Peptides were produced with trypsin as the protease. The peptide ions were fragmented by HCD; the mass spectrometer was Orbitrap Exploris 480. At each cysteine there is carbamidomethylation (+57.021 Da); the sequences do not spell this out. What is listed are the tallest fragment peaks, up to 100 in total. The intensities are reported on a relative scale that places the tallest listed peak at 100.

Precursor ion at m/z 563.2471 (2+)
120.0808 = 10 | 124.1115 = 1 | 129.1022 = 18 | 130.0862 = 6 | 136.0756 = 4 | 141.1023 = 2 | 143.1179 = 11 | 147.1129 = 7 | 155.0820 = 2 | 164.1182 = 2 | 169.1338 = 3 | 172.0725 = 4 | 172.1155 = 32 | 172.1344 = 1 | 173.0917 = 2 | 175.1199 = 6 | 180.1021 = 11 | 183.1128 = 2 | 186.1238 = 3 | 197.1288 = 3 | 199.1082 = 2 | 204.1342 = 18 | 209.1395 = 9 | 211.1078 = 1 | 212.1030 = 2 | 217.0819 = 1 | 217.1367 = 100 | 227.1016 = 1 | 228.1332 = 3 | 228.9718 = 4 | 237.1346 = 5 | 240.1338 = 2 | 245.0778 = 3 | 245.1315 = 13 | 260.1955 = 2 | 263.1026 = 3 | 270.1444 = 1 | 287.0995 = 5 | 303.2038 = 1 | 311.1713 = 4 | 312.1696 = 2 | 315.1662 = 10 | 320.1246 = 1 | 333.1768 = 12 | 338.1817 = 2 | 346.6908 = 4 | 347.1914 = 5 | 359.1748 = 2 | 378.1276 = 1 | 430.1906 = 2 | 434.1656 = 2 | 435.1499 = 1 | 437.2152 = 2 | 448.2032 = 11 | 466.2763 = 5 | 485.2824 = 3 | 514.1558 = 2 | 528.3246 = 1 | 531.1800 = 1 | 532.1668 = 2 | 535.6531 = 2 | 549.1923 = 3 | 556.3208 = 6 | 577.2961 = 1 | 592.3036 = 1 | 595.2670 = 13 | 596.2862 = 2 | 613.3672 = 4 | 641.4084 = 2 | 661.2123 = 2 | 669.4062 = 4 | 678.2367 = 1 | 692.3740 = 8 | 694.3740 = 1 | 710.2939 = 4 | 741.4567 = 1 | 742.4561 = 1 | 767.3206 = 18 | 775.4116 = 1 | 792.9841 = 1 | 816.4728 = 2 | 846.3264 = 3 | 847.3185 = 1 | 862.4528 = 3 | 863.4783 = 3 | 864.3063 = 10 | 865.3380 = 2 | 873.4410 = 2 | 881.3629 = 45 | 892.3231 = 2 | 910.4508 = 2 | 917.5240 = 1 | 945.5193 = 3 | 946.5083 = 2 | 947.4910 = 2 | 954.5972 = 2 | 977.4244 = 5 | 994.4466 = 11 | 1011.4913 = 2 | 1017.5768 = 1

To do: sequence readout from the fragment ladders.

The precursor ion (m/z 563.2471, charge 2+) has a neutral mass of 1124.480 Da.

y ladder, starting at 19.018 for water plus a proton, read from the C-terminus:
y1 147.1129: +128.0951 = K
y2 204.1342: +57.0213 = G
y3 333.1768: +129.0426 = E
y4 448.2032: +115.0264 = D
y5 595.2670: +147.0638 = F
y6 710.2939: +115.0269 = D
y7 767.3206: +57.0267 = G
y8 881.3629: +114.0423 = N
y9 994.4466: +113.0837 = L/I
MH+ exceeds the last y ion by 131.04, corresponding to M

b ladder as read from the N-terminus, with a proton (1.007) as the base:
b2 245.1315: +244.1242 = maybe F + P, or L/I + M; order not shown
b3 359.1748: +114.0433 = N

The match is MLNGDFDEGK (calculated mass 1124.481 Da). The steps do not tell L from I, so the letters chosen there are not shown by the ladders.

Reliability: very strong, 99%
Peaks accounted for:
120.0808 immonium F
129.1022 y1-H2O
130.0862 y1-NH3
147.1129 y1
172.0725 int(NG)
186.1238 y2-H2O
204.1342 y2
217.0819 int(DE-CO)
217.1367 a2
228.1332 int(LN)
245.0778 int(DE)
245.1315 b2
263.1026 int(DF)
287.0995 int(NGD)
315.1662 y3-H2O
320.1246 int(GDF)
333.1768 y3
359.1748 b3
378.1276 int(DFD)
430.1906 y4-H2O
434.1656 int(NGDF)
435.1499 int(GDFD)
448.2032 y4
595.2670 y5
710.2939 y6
767.3206 y7
881.3629 y8
977.4244 y9-NH3
994.4466 y9